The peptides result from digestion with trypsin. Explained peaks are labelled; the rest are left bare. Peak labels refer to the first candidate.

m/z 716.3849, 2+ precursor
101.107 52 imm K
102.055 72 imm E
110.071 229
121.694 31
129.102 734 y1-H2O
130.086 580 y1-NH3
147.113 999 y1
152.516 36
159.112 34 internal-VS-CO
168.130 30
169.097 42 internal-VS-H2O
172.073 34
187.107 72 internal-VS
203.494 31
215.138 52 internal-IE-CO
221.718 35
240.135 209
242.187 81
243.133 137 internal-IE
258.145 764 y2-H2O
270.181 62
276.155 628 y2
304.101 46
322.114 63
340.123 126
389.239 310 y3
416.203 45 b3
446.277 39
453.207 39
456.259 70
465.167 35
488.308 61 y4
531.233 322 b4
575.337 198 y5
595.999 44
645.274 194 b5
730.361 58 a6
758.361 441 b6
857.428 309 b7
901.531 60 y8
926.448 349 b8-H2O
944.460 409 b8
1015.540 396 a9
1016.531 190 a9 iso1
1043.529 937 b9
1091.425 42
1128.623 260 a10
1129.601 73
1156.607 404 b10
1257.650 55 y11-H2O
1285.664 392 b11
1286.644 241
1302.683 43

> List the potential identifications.
* RMQDNLVSVIEK, 99%

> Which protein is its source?
Disulfide isomerase (BB468_05065, A0AB36S394, Helicobacter pylori), residues 30 to 41 (other genes whose proteins hold it: 25).

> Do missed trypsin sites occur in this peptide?
1 (after R1).

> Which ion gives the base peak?
The ion y1 accounts for m/z 147.113: the last residue (K), charge 1+.